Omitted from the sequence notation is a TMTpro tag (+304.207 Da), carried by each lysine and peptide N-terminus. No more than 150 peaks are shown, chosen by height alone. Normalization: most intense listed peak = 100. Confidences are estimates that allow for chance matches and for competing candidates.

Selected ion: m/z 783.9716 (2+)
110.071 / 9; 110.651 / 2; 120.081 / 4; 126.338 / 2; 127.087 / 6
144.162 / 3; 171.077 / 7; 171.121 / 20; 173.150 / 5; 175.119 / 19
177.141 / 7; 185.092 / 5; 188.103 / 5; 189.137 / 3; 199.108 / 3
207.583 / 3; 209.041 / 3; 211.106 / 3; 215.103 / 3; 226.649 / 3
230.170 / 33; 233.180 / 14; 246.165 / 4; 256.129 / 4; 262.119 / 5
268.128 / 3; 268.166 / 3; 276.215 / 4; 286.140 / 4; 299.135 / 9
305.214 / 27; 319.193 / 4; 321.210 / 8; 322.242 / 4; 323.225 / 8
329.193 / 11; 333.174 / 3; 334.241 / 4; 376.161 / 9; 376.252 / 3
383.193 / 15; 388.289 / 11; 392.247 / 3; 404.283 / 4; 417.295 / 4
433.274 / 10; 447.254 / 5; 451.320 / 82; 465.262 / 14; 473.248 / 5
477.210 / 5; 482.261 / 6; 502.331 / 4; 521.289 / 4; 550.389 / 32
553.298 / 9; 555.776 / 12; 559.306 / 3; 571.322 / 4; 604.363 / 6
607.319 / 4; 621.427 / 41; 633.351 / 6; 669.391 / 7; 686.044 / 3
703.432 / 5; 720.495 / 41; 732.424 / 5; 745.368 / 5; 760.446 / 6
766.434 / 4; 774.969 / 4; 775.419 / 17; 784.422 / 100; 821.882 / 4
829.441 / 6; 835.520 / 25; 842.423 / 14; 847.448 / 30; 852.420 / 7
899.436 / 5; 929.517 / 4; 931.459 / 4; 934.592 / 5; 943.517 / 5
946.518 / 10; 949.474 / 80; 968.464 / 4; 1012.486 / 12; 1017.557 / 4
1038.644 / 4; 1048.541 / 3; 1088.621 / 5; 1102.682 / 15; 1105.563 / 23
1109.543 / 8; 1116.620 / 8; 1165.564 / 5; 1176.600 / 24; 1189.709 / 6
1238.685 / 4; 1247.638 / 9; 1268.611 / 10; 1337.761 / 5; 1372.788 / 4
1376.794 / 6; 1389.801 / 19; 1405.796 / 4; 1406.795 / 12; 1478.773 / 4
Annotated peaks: no ion series assigned
Possible sequences: unknown

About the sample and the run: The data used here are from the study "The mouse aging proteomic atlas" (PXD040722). Origin (species): Mus musculus. Recorded for this sample: strain: C57BL/6J; genotype: wild type; mixed in run: ages 6, 15, 24 and 30 months. Protease used: trypsin. The instrument in this experiment was Orbitrap Fusion Lumos.